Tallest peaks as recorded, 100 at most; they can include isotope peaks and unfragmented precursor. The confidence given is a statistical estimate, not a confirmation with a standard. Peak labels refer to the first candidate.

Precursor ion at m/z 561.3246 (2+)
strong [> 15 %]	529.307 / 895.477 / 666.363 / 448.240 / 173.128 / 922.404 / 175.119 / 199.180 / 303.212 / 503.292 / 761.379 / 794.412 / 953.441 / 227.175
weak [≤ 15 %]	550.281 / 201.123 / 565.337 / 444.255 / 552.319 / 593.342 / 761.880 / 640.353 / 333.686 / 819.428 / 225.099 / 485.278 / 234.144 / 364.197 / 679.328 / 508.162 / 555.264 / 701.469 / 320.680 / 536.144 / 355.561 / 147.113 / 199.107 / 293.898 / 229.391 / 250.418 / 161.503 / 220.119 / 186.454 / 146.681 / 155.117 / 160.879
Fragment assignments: 175.119 [y1], 199.180 [a2], 227.175 [b2], 303.212 [y2], 333.686 [y5++], 448.240 [y7++], 529.307 [y4], 552.319 [precursor-H2O++], 593.342 [b5], 666.363 [y5], 819.428 [b7], 895.477 [y7]
Candidates, best first: {"LLTQHPEKR": "high, 99%"}
Calculated monoisotopic mass: 1120.6353 Da
Precursor error: -0.6 ppm
Share of listed intensity explained: 56%
Bonds covered: 5 of 8
Source protein: Alpha,alpha-trehalose-phosphate synthase [UDP-forming] 5 (TPS5, O23617)
Residues: 359-367
Specificity: one end was not made by the enzyme

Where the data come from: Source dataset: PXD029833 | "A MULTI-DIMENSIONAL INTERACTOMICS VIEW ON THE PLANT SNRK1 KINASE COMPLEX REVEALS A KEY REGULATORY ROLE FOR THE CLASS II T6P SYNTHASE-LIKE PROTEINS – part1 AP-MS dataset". The sample material stems from Arabidopsis thaliana. Enzyme used for proteolysis: trypsin.